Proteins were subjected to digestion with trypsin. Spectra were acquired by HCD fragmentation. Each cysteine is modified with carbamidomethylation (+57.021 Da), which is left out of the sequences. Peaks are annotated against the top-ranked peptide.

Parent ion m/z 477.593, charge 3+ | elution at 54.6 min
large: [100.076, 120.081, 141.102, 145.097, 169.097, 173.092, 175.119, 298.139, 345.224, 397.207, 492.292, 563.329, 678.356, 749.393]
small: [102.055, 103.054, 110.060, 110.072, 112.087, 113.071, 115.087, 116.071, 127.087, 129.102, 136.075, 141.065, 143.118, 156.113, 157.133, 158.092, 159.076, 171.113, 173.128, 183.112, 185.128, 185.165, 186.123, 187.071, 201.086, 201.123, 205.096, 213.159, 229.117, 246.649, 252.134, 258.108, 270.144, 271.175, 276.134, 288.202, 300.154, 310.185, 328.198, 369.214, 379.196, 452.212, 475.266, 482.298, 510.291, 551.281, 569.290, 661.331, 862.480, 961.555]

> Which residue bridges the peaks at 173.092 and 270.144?
The gap is 97.052, which matches proline (P), residue mass 97.053.

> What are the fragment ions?
102.055 -> E immonium, 112.087 -> R-NH3 immonium, 120.081 -> F immonium, 141.102 -> int(PA-CO), 143.118 -> int(GL-CO), 145.097 -> a2, 157.133 -> int(LA-CO), 158.092 -> y1-NH3, 159.076 -> int(AN(deam)-CO), 169.097 -> int(PA), 171.113 -> int(GL), 173.092 -> b2, 175.119 -> y1, 185.128 -> int(LA), 185.165 -> int(VL-CO), 187.071 -> int(AN(deam)), 201.086 -> int(AE), 201.123 -> int(EV-CO), 205.096 -> int(FG), 213.159 -> int(VL), 229.117 -> int(EV), 246.649 -> y4(2+), 252.134 -> b3-H2O, 258.108 -> int(AN(deam)A), 270.144 -> b3, 271.175 -> y2-NH3, 276.134 -> int(AFG), 288.202 -> y2, 298.139 -> int(PAE), 300.154 -> int(AEV), 328.198 -> y3-NH3, 345.224 -> y3, 397.207 -> int(PAEV), 452.212 -> b5-H2O, 475.266 -> y4-NH3, 492.292 -> y4, 510.291 -> int(PAEVL), 551.281 -> b6-H2O, 563.329 -> y5, 569.290 -> b6, 661.331 -> y6-NH3, 678.356 -> y6, 749.393 -> y7, 862.480 -> y8

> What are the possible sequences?
ATPAEVLAN(deam)AFGLR (confidence 99%)